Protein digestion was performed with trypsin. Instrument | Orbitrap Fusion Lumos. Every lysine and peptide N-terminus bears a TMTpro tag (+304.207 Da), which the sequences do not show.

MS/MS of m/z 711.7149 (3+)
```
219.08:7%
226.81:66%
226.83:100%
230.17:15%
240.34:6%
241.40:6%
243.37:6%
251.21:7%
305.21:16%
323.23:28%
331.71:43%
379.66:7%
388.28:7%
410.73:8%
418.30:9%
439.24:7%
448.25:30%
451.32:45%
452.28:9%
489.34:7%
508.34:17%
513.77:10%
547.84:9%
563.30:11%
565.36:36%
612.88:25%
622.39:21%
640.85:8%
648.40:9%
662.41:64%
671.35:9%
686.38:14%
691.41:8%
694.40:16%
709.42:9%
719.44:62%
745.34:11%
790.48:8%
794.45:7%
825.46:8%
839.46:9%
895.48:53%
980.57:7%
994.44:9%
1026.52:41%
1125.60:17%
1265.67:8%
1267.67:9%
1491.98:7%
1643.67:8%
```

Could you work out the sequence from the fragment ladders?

Precursor at m/z 711.7149 and 3+, hence neutral mass 2132.123 Da.

The y-ion series, read from the C-terminus, with a start of 19.018 (water plus a proton):
y1 451.32: +432.30 = K(+304.21)
y2 508.34: +57.02 = G
y3 565.36: +57.02 = G
y4 662.41: +97.05 = P
y5 719.44: +57.03 = G
y6 790.48: +71.04 = A
The whole peptide (MH+) lies 1342.65 above the last y ion, matching residues left unassigned

Take a proton (1.007) as the start and read the b series from the N-terminus:
b1 452.28: +451.27 = F with the terminal +304.21
b3 622.39: +170.11 = a mass that would fit A + V, or G + L/I
b4 709.42: +87.03 = S
b 895.48: +186.06 = a mass that would fit W, or A + D, or E + G
b 1026.52: +131.04 = M
b 1125.60: +99.08 = V

Across the two ladders, b 1125.60 to the complement of y 790.48: 218.06 = a mass that would fit A + M(+15.99), or M + S

Sequence with mass gaps: F[170.11 Da]S[186.06 Da]MV[218.06 Da]AGPGGK.

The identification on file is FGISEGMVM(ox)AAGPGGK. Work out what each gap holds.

GI accounts for the 170.11 gap (calc. 170.106).
EG accounts for the 186.06 gap (calc. 186.064).
M(ox)A accounts for the 218.06 gap (calc. 218.073).
Total: 2132.126 Da calculated, 2132.123 Da from the precursor.

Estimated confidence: firm
Identified fragments:
219.08  int. M(ox)A
305.21  whole tag
331.71  y4++
451.32  y1+
452.28  b1+
508.34  y2+
565.36  y3+
622.39  b3+
662.41  y4+
691.41  b4-H2O+
709.42  b4+
719.44  y5+
790.48  y6+
895.48  b6+
1026.52  b7+
1125.60  b8+